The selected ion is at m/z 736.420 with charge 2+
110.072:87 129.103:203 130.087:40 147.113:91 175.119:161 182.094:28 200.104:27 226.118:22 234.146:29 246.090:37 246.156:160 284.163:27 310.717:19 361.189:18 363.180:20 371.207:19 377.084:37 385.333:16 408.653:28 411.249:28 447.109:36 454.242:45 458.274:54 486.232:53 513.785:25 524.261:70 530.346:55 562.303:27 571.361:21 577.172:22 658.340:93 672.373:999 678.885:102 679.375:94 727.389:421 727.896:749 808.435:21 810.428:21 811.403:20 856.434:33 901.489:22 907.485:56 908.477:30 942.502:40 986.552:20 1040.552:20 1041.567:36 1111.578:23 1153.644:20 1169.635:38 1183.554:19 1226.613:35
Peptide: TSLLRQNEVQRK
Estimated probability: 90%
Alternatives: n/a
Monoisotopic mass: 1470.8267 Da
Share of listed intensity explained: 31%
Cleavages seen: 5 of 11
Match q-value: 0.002
From protein: UAP56-interacting factor (Fyttd1, Q91Z49)
Measured neutral mass: 1470.825 Da
Stretches of unproven order: T1-R5, Q6-E8
Labelled peaks:
precursor-NH3^2+ 727.90
y1-H2O 129.10
y1 147.11
y4 530.35
y1-NH3 130.09
b8 942.50
b10 1169.64
b9 1041.57
b3-H2O 284.16
y7 901.49
b5 571.36
y9-NH3 1153.64
y8-NH3 1040.55

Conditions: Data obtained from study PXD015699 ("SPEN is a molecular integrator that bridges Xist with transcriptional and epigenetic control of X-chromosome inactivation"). Sample species: Mus musculus. Conditions of this sample: material: nuclear extract; extract: GFP-trap immunoprecipitate. The peptides result from digestion with trypsin. Instrument: Q Exactive HF-X, HCD.